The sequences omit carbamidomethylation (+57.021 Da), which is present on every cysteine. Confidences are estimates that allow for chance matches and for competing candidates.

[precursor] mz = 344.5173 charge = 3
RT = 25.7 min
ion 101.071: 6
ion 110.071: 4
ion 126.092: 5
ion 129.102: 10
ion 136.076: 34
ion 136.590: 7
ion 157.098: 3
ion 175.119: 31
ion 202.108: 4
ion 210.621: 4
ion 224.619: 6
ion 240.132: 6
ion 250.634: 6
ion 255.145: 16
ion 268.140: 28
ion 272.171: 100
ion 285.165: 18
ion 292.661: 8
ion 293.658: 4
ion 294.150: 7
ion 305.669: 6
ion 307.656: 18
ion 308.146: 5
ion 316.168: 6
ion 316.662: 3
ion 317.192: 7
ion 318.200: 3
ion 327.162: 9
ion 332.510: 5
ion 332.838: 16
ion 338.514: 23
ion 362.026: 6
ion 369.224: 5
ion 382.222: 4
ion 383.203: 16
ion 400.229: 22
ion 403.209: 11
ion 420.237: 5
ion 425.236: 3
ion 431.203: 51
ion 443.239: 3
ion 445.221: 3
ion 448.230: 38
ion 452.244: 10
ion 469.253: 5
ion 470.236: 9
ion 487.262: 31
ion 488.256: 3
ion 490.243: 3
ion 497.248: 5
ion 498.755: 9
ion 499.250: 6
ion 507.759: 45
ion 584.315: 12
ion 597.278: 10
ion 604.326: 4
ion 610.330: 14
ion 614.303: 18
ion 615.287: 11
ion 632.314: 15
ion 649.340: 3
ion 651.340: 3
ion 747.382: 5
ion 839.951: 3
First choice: QRYPSQPR [very high]
Error: -0.7 ppm; Explained intensity: 70%; Bond coverage: 7 of 7; Protein match: Alpha-N-acetylglucosaminidase (NAGLU, P54802); Taxon: Homo sapiens; Order taken from the database: none
Identified fragments:
  101.071 a1
  136.076 imm. Y
  136.590 y2(2+)
  175.119 y1
  224.619 b3(2+)
  255.145 y2-NH3
  268.140 b2-NH3
  272.171 y2
  285.165 b2
  292.661 y5(2+)
  307.656 b5-H2O(2+)
  308.146 b5-NH3(2+)
  316.662 b5(2+)
  338.514 p-H2O(3+)
  382.222 y3-H2O
  383.203 y3-NH3
  400.229 y3
  420.237 a3
  431.203 b3-NH3
  443.239 y7-H2O(2+)
  448.230 b3
  452.244 y7(2+)
  469.253 y4-H2O
  470.236 y4-NH3
  487.262 y4
  584.315 y5
  614.303 b5-H2O
  615.287 b5-NH3
  632.314 b5
  747.382 y6

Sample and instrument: The biological source of the sample is Homo sapiens. Proteins were proteolysed with trypsin. How were the ions fragmented? By HCD.